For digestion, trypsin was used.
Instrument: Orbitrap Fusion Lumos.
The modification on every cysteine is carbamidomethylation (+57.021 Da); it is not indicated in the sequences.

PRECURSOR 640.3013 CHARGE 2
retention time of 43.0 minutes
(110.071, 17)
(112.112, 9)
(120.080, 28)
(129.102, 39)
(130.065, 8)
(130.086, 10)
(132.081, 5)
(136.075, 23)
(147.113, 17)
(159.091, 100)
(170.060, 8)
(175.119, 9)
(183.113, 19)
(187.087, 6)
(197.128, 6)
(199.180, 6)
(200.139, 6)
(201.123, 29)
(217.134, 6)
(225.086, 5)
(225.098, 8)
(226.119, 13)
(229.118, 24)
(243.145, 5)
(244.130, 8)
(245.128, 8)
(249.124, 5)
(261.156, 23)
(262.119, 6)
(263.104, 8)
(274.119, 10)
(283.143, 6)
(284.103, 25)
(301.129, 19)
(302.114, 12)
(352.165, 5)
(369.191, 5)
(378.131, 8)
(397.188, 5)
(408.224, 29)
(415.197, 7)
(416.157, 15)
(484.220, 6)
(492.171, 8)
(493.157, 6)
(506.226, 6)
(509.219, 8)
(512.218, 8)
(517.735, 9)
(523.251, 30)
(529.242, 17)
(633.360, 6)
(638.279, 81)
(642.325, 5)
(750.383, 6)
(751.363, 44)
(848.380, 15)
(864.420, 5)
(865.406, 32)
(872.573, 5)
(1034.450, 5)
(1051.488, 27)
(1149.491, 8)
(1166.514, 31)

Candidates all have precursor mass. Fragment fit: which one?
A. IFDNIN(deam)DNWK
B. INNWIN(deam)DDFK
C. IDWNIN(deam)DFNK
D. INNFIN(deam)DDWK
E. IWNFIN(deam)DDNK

Chosen: C (IDWNIN(deam)DFNK).

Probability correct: 0.99
Assignments:
120.080: immonium F
129.102: y1-H2O
130.086: y1-NH3
147.113: y1
159.091: immonium W
201.123: a2
229.118: b2
243.145: y2-H2O
244.130: y2-NH3
261.156: y2
262.119: internal-FN
263.104: internal-DF
274.119: internal-DW-CO
301.129: internal-WN
302.114: internal-DW
378.131: internal-N(deam)DF
397.188: b3-H2O
408.224: y3
415.197: b3
416.157: internal-DWN
492.171: internal-N(deam)DFN
506.226: y4-NH3
512.218: b4-NH3
517.735: y8-NH3 2+
523.251: y4
529.242: b4
638.279: y5
642.325: b5
751.363: y6
848.380: y7-NH3
865.406: y7
1034.450: y8-NH3
1051.488: y8
1149.491: y9-NH3
1166.514: y9